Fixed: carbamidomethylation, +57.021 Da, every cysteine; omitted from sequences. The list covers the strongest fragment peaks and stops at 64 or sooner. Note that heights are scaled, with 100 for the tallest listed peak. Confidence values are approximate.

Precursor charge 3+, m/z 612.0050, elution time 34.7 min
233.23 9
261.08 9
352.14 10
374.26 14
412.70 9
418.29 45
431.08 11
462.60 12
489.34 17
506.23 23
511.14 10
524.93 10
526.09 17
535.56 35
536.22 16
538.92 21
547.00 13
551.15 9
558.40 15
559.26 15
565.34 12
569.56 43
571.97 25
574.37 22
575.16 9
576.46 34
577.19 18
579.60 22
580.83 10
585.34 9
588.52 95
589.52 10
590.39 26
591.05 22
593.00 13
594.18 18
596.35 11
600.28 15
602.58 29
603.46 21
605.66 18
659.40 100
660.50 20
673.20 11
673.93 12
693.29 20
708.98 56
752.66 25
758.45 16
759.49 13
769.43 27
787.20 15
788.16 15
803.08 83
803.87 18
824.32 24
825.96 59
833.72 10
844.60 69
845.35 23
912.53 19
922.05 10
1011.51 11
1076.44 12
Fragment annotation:
659.40 y7
588.52 b11 2+
844.60 b17 2+
708.98 b14 2+
418.29 y4
602.58 y6
752.66 b15 2+
538.92 b10 2+
660.50 y7 isotope
489.34 y5
758.45 y8
600.28 b6
1076.44 b10
585.34 y6-NH3
Shortlist:
1) DKEGGLVVDYVGIASALK - almost certain, 99%
Mods: none; Monoisotopic mass: 1832.9884 Da; Precursor mass error: +2.6 ppm; Explained intensity: 36%; Bonds covered: 8 of 17; Precursor neutral mass: 1832.993 Da; Residues whose order the peaks leave open: D1-L6, V7-Y10, A16-L17

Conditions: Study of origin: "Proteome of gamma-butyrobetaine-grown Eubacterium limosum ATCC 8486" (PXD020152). Taxonomy: Eubacterium limosum. Sample details: strain: ATCC 8486; genome: CP019962.1; material: cells; treatment: gamma-butyrobetaine as growth substrate; dose: 50 mM; medium: defined anaerobic low salt medium. Protein digestion was performed with trypsin. Instrument = Orbitrap Fusion. Fragment tolerance: 0.5 m/z.